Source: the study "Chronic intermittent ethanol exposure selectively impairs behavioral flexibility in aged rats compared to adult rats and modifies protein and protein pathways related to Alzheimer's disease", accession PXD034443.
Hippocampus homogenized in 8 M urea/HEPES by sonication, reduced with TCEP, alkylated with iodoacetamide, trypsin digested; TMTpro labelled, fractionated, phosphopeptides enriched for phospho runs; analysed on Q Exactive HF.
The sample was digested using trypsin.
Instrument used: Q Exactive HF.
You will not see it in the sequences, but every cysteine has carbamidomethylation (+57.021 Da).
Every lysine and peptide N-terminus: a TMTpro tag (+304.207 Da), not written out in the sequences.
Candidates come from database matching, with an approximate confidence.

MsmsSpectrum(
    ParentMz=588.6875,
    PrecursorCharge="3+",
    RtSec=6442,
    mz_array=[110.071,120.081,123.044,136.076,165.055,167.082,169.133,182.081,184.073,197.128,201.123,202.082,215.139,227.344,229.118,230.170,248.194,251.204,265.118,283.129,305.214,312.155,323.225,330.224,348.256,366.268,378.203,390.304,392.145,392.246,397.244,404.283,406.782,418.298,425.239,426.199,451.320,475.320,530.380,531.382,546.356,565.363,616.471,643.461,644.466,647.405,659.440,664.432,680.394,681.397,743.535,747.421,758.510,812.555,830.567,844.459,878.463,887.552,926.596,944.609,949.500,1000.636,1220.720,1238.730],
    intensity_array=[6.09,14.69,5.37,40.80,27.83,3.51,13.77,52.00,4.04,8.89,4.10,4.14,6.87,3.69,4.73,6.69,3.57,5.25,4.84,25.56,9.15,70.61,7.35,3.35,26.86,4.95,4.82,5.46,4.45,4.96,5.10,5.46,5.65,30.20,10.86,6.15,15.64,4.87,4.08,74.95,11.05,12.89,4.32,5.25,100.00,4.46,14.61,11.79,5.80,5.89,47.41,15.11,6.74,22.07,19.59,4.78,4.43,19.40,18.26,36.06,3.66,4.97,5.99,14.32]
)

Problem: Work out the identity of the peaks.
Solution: 182.081 y_1, 283.129 y_2, 418.298 b_1, 531.382 b_2, 644.466 b_3, 743.535 b_4, 830.567 b_5, 944.609 b_6, 265.118 y_2-H2O, 378.203 y_3-H2O, 812.555 b_5-H2O, 926.596 b_6-H2O, 1238.730 b_9-NH3, 390.304 a_1, 616.471 a_3, 169.133 int PV-CO, 184.073 int SN-H2O, 197.128 int PV, 201.123 int DI-CO, 202.082 int SN, 215.139 int LT, 229.118 int DI, 312.155 int PVD, 425.239 int PVDI, 426.199 int NPVD, 136.076 imm. Y, 305.214 cleaved tag

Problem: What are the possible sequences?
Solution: LLIVSNPVDILTY
Posterior probability: 0.95

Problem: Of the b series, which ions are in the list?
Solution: b1, b2, b3, b4, b5 and b6.